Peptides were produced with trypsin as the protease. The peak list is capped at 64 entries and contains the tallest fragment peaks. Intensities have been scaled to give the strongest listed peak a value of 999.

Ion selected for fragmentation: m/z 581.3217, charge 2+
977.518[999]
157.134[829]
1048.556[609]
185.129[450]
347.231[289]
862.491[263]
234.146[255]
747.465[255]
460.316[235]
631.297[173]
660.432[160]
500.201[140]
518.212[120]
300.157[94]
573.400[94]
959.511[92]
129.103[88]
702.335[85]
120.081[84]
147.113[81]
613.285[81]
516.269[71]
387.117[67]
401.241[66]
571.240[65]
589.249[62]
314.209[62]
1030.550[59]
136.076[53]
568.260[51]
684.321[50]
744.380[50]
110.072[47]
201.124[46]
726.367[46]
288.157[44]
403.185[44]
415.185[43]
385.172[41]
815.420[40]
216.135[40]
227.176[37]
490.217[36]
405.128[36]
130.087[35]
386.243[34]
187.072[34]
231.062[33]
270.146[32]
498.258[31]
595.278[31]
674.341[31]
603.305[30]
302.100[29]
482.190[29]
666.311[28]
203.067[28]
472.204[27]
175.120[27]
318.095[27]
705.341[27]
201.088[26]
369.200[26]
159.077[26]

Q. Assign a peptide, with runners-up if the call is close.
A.
* LADDSSLLLSK (very high)

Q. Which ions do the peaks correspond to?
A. 129.103 is y1-H2O; 130.087 is y1-NH3; 147.113 is y1; 157.134 is a2; 159.077 is int(AD-CO); 185.129 is b2; 187.072 is int(AD); 201.124 is int(SL); 203.067 is int(DS); 216.135 is y2-H2O; 227.176 is int(LL); 231.062 is int(DD); 234.146 is y2; 270.146 is int(SSL-H2O); 288.157 is int(SSL); 300.157 is b3; 302.100 is int(ADD); 314.209 is int(SLL); 318.095 is int(DDS); 347.231 is y3; 401.241 is int(SSLL); 403.185 is int(DSSL); 405.128 is int(DDSS); 415.185 is b4; 460.316 is y4; 516.269 is y10-NH3++; 571.240 is b6-H2O; 573.400 is y5; 589.249 is b6; 660.432 is y6; 674.341 is a7; 684.321 is b7-H2O; 702.335 is b7; 747.465 is y7; 815.420 is b8; 862.491 is y8; 959.511 is y9-H2O; 977.518 is y9; 1030.550 is y10-H2O; 1048.556 is y10